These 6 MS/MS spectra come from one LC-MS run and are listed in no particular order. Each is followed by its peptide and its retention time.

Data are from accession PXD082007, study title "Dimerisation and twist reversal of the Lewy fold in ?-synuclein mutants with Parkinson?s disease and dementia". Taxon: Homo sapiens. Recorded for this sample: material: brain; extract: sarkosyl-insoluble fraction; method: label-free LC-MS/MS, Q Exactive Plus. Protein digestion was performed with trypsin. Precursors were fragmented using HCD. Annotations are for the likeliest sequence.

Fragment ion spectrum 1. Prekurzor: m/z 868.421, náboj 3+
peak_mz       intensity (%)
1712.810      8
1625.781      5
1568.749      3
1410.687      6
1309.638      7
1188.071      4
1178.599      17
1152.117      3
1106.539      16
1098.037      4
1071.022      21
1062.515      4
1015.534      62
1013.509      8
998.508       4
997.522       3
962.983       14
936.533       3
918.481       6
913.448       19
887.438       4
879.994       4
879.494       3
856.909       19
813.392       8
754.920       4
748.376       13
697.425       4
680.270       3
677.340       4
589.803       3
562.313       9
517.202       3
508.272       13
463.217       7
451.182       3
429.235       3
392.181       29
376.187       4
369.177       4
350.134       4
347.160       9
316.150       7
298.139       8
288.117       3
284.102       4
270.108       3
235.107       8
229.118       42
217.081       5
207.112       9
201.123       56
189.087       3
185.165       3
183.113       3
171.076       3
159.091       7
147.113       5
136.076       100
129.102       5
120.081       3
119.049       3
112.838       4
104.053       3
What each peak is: 104.053 -> M immonium; 129.102 -> y1-18; 136.076 -> Y immonium; 147.113 -> y1; 189.087 -> int. N[Deamidated]T-28; 201.123 -> a2; 207.112 -> int. YA-28; 217.081 -> int. N[Deamidated]T; 229.118 -> b2; 235.107 -> int. YA; 270.108 -> int. AN[Deamidated]T-18; 288.117 -> int. AN[Deamidated]T; 298.139 -> int. N[Deamidated]TV-18; 316.150 -> int. N[Deamidated]TV; 350.134 -> int. YAN[Deamidated]; 392.181 -> b3; 429.235 -> int. N[Deamidated]TVL; 451.182 -> int. YAN[Deamidated]T; 463.217 -> b4; 508.272 -> y9^2+; 562.313 -> y4; 589.803 -> y10^2+; 677.340 -> y5; 748.376 -> y6; 813.392 -> y15^2+; 856.909 -> y16^2+; 913.448 -> y17^2+; 918.481 -> y8; 962.983 -> y18^2+; 997.522 -> y9-18; 998.508 -> y9-17; 1013.509 -> y19^2+; 1015.534 -> y9; 1062.515 -> y20-17^2+; 1071.022 -> y20^2+; 1106.539 -> y21^2+; 1178.599 -> y10; 1188.071 -> y22^2+; 1309.638 -> y11; 1410.687 -> y12; 1568.749 -> y14; 1625.781 -> y15; 1712.810 -> y16
Leading candidate: DLYAN[Deamidated]TVLSGGTTMYPGIADRMQK (confidence 99%)
RT (min): 142.6

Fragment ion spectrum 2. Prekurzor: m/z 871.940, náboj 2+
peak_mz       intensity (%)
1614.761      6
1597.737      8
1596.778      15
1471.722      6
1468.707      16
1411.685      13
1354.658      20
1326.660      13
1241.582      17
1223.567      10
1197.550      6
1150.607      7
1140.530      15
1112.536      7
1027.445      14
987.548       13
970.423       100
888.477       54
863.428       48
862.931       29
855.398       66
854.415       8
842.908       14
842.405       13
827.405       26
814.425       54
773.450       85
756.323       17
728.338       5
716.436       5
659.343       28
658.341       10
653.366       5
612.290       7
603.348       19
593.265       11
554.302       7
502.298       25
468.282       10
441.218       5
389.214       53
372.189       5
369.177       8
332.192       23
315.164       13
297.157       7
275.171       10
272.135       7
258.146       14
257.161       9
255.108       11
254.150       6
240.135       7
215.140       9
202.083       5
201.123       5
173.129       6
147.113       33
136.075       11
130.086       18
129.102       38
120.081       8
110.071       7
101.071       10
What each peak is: 101.071 -> Q immonium; 120.081 -> F immonium; 129.102 -> y1-18; 130.086 -> y1-17; 136.075 -> Y immonium; 147.113 -> y1; 215.140 -> int. LT; 255.108 -> b2-17; 257.161 -> y2-18; 258.146 -> y2-17; 272.135 -> b2; 275.171 -> y2; 315.164 -> y3-17; 332.192 -> y3; 372.189 -> y4-17; 389.214 -> y4; 502.298 -> y5; 593.265 -> b5; 603.348 -> y6; 612.290 -> b11-18^2+; 716.436 -> y7; 728.338 -> a6; 756.323 -> b6; 773.450 -> y8; 814.425 -> y15^2+; 827.405 -> a7; 855.398 -> b7; 862.931 -> precursor-18^2+; 863.428 -> precursor-17^2+; 888.477 -> y9; 970.423 -> b8; 987.548 -> y10; 1027.445 -> b9; 1112.536 -> a10; 1140.530 -> b10; 1150.607 -> y11; 1223.567 -> b11-18; 1241.582 -> b11; 1326.660 -> a12; 1354.658 -> b12; 1411.685 -> b13; 1468.707 -> b14; 1596.778 -> b15
Leading candidate: DRSSFYVN[Deamidated]GLTLGGQK (confidence 99%)
RT (min): 121.3

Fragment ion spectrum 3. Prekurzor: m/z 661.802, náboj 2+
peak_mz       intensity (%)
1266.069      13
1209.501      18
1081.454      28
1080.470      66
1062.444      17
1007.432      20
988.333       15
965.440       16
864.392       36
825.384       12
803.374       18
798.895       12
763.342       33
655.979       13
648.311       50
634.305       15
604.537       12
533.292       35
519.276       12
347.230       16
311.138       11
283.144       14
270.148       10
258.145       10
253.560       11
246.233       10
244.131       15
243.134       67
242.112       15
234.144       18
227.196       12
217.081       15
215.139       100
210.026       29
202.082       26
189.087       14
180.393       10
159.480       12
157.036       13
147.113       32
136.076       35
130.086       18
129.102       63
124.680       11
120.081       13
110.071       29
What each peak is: 129.102 -> y1-18; 130.086 -> y1-17; 147.113 -> y1; 189.087 -> int. DT-28; 215.139 -> a2; 217.081 -> int. DT; 234.144 -> y2; 243.134 -> b2; 347.230 -> y3; 533.292 -> y5; 648.311 -> y6; 763.342 -> y7; 864.392 -> y8; 965.440 -> y9; 1062.444 -> y10-18; 1080.470 -> y10; 1209.501 -> y11
Leading candidate: LEDTTDDGELSK (confidence 99%)
RT (min): 28.0

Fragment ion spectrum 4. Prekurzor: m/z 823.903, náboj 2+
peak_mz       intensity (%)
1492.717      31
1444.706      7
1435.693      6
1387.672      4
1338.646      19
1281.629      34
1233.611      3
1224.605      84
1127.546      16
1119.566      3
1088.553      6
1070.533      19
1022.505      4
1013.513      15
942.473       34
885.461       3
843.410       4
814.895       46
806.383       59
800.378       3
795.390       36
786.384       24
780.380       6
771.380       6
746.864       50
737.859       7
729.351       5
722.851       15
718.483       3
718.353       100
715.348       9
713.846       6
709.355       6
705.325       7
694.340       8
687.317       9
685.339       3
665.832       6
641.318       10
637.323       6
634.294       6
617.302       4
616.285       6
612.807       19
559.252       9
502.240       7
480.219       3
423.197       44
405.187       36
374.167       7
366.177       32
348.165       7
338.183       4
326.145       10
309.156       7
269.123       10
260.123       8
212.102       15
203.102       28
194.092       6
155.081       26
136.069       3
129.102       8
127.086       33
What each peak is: 127.086 -> a2; 155.081 -> b2; 194.092 -> b3-18; 203.102 -> y2; 212.102 -> b3; 260.123 -> y3; 269.123 -> int. GPGG; 309.156 -> b4; 338.183 -> a5; 348.165 -> b5-18; 366.177 -> b5; 374.167 -> y5; 405.187 -> b6-18; 423.197 -> b6; 502.240 -> b7-18; 559.252 -> y8; 612.807 -> y16^2+; 616.285 -> b9-18; 634.294 -> b9; 637.323 -> b17^2+; 641.318 -> y17^2+; 665.832 -> b18^2+; 685.339 -> b19-18^2+; 687.317 -> b10-18; 694.340 -> b19^2+; 705.325 -> b10; 709.355 -> y19-18^2+; 713.846 -> b20-18^2+; 715.348 -> y9; 718.353 -> y19^2+; 722.851 -> b20^2+; 737.859 -> y20-18^2+; 746.864 -> y20^2+; 771.380 -> b21^2+; 786.384 -> y10; 795.390 -> y21^2+; 814.895 -> precursor-18^2+; 843.410 -> b12-18; 885.461 -> y11; 942.473 -> y12; 1013.513 -> y13; 1070.533 -> y14; 1088.553 -> b14; 1127.546 -> y15; 1224.605 -> y16; 1281.629 -> y17; 1338.646 -> y18; 1387.672 -> b19; 1435.693 -> y19; 1444.706 -> b20; 1492.717 -> y20
Leading candidate: GPGPGGPGGAGVARGGAGGGPS (confidence 99%)
RT (min): 31.6

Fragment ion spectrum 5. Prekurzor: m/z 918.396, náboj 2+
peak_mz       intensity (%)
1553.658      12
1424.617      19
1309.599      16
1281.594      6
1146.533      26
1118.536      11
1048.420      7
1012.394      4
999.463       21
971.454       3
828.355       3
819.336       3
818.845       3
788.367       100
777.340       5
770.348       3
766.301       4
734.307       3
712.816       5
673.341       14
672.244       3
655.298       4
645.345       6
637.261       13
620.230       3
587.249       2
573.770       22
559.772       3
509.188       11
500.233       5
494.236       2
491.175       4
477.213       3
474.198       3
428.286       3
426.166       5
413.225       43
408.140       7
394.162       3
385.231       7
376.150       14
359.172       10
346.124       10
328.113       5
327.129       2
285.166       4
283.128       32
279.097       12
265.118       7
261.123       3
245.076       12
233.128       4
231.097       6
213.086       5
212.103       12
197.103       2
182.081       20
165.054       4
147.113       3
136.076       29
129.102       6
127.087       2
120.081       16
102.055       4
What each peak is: 102.055 -> E immonium; 120.081 -> F immonium; 136.076 -> Y immonium; 182.081 -> y1; 197.103 -> b2-17; 212.103 -> int. PN; 213.086 -> int. DP; 231.097 -> int. ET; 233.128 -> int. PY-28; 245.076 -> int. DE; 261.123 -> int. PY; 265.118 -> y2-18; 279.097 -> int. YD; 283.128 -> y2; 285.166 -> b3; 327.129 -> int. DPN; 328.113 -> int. DET-18; 346.124 -> int. DET; 359.172 -> int. PNF; 376.150 -> int. PYD; 385.231 -> a4; 394.162 -> y3-18; 408.140 -> int. YDE; 413.225 -> b4; 426.166 -> int. FYD; 474.198 -> int. DPNF; 500.233 -> b9^2+; 509.188 -> y4-18; 573.770 -> b10^2+; 587.249 -> int. PYDPN; 637.261 -> int. PNFYD; 645.345 -> a6; 655.298 -> b11^2+; 672.244 -> y5-18; 673.341 -> b6; 712.816 -> b12^2+; 766.301 -> int. PNFYDE; 770.348 -> b7-18; 777.340 -> b13^2+; 788.367 -> b7; 818.845 -> b14-18^2+; 999.463 -> b9; 1048.420 -> y8; 1118.536 -> a10; 1146.533 -> b10; 1281.594 -> a11; 1309.599 -> b11; 1424.617 -> b12; 1553.658 -> b13
Leading candidate: GRAQPYDPNFYDETY (confidence 99%)
RT (min): 116.0

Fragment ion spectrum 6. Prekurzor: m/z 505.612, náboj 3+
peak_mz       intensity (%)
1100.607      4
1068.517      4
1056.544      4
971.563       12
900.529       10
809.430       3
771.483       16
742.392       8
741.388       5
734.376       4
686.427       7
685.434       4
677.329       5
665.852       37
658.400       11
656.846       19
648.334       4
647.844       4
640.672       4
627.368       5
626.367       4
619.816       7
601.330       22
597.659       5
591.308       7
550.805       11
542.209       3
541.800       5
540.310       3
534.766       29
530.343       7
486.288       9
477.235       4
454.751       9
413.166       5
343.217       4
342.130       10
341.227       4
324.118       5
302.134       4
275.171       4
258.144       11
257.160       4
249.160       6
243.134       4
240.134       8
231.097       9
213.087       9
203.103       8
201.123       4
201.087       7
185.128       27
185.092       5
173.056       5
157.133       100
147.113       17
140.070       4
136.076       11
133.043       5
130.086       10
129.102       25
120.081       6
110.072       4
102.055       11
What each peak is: 102.055 -> E immonium; 129.102 -> y1-18; 130.086 -> y1-17; 147.113 -> y1; 157.133 -> a2; 185.128 -> b2; 201.087 -> int. EA; 203.103 -> int. ET-28; 213.087 -> int. ET-18; 231.097 -> int. ET; 243.134 -> int. IE; 257.160 -> y4-17^2+; 258.144 -> y2-17; 275.171 -> y2; 302.134 -> int. TEA; 486.288 -> y8^2+; 530.343 -> y4; 541.800 -> y9-18^2+; 550.805 -> y9^2+; 601.330 -> y10^2+; 656.846 -> y11-18^2+; 658.400 -> y5; 665.852 -> y11^2+; 771.483 -> y6; 900.529 -> y7; 971.563 -> y8; 1100.607 -> y9
Leading candidate: AIETEAELQRVQK (confidence 99%)
RT (min): 56.8